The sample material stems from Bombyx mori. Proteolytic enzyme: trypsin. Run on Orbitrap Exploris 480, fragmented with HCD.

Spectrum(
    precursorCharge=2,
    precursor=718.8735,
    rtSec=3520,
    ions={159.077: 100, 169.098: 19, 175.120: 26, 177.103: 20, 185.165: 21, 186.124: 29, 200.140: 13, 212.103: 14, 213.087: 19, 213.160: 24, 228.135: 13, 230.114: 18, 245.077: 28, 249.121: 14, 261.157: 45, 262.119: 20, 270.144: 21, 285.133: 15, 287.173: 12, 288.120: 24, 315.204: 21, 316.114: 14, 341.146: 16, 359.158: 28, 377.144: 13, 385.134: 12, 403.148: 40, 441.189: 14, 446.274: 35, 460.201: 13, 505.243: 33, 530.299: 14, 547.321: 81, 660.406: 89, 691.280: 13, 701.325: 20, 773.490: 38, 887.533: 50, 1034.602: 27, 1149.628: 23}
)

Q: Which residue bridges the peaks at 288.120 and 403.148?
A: For a gap of 115.028, the match is aspartate (D), with residue mass 115.027.

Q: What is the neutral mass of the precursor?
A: 1435.732 Da, which is the difference m/z − 1.00728 multiplied by 2.

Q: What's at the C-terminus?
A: K, that is, lysine.

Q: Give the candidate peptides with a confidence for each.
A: SAEDFNIITK[Carbamidomethyl]NK
Match probability: 0.90
Also possible: none close

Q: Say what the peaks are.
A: 159.077 is b2, 660.406 is y5, 547.321 is y4, 887.533 is y7, 261.157 is y2, 403.148 is b4, 773.490 is y6, 446.274 is y3, 245.077 is int. ED, 1034.602 is y8, 288.120 is b3, 1149.628 is y9, 262.119 is int. FN, 316.114 is int. AED, 530.299 is y4-NH3, 228.135 is int. NI, 200.140 is int. NI-CO, 377.144 is int. DFN, 385.134 is b4-H2O, 287.173 is int. TK[Carbamidomethyl]

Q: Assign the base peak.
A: m/z 159.077 represents b2, namely the first 2 residues (SA), charge 1+.